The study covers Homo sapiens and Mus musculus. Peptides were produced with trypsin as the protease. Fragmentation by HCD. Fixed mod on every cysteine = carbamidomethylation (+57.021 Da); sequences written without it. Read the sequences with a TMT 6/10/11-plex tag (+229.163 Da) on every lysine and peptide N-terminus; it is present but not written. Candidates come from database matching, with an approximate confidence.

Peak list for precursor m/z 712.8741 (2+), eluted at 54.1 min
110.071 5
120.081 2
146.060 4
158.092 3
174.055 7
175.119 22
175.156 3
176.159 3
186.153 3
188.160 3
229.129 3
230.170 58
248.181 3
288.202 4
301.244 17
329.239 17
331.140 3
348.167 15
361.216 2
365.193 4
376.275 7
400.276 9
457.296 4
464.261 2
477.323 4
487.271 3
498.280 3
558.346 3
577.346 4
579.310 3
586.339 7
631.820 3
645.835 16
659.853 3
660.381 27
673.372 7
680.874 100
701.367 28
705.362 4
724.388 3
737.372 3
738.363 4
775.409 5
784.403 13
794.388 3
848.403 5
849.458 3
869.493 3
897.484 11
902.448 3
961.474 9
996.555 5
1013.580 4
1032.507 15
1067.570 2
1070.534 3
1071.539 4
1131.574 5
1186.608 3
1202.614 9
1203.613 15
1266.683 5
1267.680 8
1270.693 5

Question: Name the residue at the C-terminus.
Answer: Arginine, symbol R.

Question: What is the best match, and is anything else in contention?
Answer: VAGEDM[Oxidation]LVW[Trp->Kynurenin]R 90%

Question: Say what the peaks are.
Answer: {"y1": 175.119, "y2": 365.193, "y3": 464.261, "y4": 577.346, "y5": 724.388, "b1": 329.239, "b2": 400.276, "b3": 457.296, "b4": 586.339, "b5": 701.367, "b6": 848.403, "y1-NH3": 158.092, "y2-NH3": 348.167, "y5-CH4SO": 660.381, "y6-CH4SO": 775.409, "y8-CH4SO": 961.474, "y9-CH4SO": 1032.507, "b6-CH4SO": 784.403, "b7-CH4SO": 897.484, "b8-CH4SO": 996.555, "a1": 301.244, "a4": 558.346, "a5": 673.372, "parent-CH4SO(2+)": 680.874, "whole tag": 230.170}

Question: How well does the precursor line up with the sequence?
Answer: The calculated m/z is 712.8739, so the error is +0.3 ppm.

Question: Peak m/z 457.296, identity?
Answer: The ion observed at m/z 457.296 is b3. It represents the first 3 residues (VAG), charge 1+.